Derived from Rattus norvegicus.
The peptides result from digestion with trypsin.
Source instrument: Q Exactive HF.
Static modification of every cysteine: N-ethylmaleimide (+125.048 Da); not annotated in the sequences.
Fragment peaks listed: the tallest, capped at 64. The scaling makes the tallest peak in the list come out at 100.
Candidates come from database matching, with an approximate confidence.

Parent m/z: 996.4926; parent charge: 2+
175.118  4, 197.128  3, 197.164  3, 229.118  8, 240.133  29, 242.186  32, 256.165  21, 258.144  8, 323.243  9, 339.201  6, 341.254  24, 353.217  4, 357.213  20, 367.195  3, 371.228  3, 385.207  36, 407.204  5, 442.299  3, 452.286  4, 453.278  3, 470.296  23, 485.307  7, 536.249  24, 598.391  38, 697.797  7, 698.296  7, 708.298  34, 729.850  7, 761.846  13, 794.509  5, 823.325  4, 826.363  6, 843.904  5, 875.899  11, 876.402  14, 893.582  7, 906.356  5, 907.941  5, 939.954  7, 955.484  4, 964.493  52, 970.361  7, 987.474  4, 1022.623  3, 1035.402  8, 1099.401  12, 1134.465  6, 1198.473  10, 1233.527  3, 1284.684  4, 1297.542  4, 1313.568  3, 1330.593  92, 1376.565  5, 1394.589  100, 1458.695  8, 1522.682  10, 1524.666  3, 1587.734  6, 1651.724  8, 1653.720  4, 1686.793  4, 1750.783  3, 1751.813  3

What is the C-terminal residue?
Arginine (R).

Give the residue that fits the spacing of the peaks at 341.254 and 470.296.
With a residue mass of 129.043, glutamate (E) matches the gap of 129.042.

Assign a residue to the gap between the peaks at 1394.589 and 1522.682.
Peak-to-peak difference 128.093; matches lysine (K), residue mass 128.095.

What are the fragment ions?
175.12 y1 | 197.13 internal-PV | 229.12 internal-VE | 240.13 internal-EK-H2O | 242.19 b2 | 258.14 internal-EK | 323.24 b3-H2O | 339.20 internal-KVE-H2O | 341.25 b3 | 357.21 internal-KVE | 407.20 y3 | 442.30 a4 | 452.29 b4-H2O | 470.30 b4 | 485.31 internal-KVEK | 536.25 y4 | 598.39 b5 | 697.80 y12²⁺ | 698.30 y12²⁺ iso1 | 708.30 y6 | 729.85 y13-CH4SO²⁺ | 761.85 y13²⁺ | 794.51 b7 | 823.33 y7 | 826.36 y14²⁺ | 843.90 y15-CH4SO²⁺ | 875.90 y15²⁺ | 876.40 y15²⁺ iso1 | 893.58 b8 | 906.36 y8-CH4SO | 939.95 y16²⁺ | 964.49 p-CH4SO²⁺ | 970.36 y8 | 1022.62 b9 | 1035.40 y9-CH4SO | 1099.40 y9 | 1134.47 y10-CH4SO | 1198.47 y10 | 1284.68 b11 | 1297.54 y11 | 1330.59 y12-CH4SO | 1376.57 y12-H2O | 1394.59 y12 | 1458.70 y13-CH4SO | 1522.68 y13 | 1587.73 y14-CH4SO | 1651.72 y14 | 1686.79 y15-CH4SO | 1750.78 y15

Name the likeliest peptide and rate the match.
{"IKVEKPVVEM(+15.99)DGDEMTR": "99%"}

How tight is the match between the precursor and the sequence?
Using the theoretical m/z of 996.4925, one obtains an error of +0.1 ppm.